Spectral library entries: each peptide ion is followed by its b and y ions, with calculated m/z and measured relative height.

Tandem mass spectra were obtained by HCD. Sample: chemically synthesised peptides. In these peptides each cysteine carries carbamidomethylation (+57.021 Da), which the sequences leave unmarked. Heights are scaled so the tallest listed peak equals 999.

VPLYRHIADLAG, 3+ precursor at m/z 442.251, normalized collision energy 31
{1065.58, 155}[b9] {879.52, 13}[b7] {852.47, 8}[y8] {766.44, 101}[b6] {629.38, 18}[b5] {625.36, 10}[b11^2] {613.34, 5}[y11^2] {589.84, 79}[b10^2] {533.30, 999}[b9^2] {475.78, 61}[b8^2]
{440.26, 59}[b7^2] {383.72, 45}[b6^2] {310.21, 16}[b3] {197.13, 75}[b2] {147.08, 109}[y2]

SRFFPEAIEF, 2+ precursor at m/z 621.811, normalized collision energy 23
{1077.54, 376}[b9] {948.49, 999}[b8] {852.41, 9}[y7] {835.41, 548}[b7] {764.37, 106}[b6] {705.35, 92}[y6] {635.33, 12}[b5] {539.27, 399}[b9^2] {538.28, 183}[b4] {479.25, 12}[y4]
{474.75, 353}[b8^2] {418.21, 285}[b7^2] {408.21, 46}[y3] {391.21, 5}[b3] {382.69, 8}[b6^2] {295.13, 264}[y2] {244.14, 13}[b2] {166.09, 242}[y1]

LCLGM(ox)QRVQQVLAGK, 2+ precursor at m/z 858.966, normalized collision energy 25
{1442.76, 218}[b12] {1329.68, 265}[b11] {757.40, 318}[b13^2] {722.41, 212}[y13^2] {721.88, 247}[b12^2] {665.34, 999}[b11^2] {615.81, 267}[b10^2] {388.26, 532}[y4] {387.21, 201}[b3] {275.17, 697}[y3]
{274.12, 165}[b2] {204.13, 621}[y2]

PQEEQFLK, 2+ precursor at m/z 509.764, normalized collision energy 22
{921.47, 356}[y7] {872.41, 224}[b7] {793.41, 999}[y6] {759.33, 295}[b6] {664.37, 185}[y5] {612.26, 150}[b5] {535.32, 104}[y4] {484.20, 128}[b4] {461.24, 141}[y7^2] {407.27, 99}[y3]
{355.16, 181}[b3] {260.20, 162}[y2] {226.12, 625}[b2] {147.11, 342}[y1]

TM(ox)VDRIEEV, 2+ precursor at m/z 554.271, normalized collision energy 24
{1006.49, 86}[y8] {990.46, 346}[b8] {861.41, 695}[b7] {859.45, 999}[y7] {760.38, 269}[y6] {732.37, 173}[b6] {645.36, 83}[y5] {431.21, 201}[b7^2] {348.16, 102}[b3] {249.09, 492}[b2]
{247.13, 188}[y2] {118.09, 308}[y1]

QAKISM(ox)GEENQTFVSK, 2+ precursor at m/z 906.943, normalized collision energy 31
{1485.69, 126}[y13] {1372.60, 180}[y12] {1138.54, 160}[y10] {1081.52, 120}[y9] {581.33, 226}[y5] {480.28, 248}[y4] {441.28, 270}[b4] {333.21, 395}[y3] {234.14, 999}[y2] {200.10, 219}[b2]
{147.11, 289}[y1]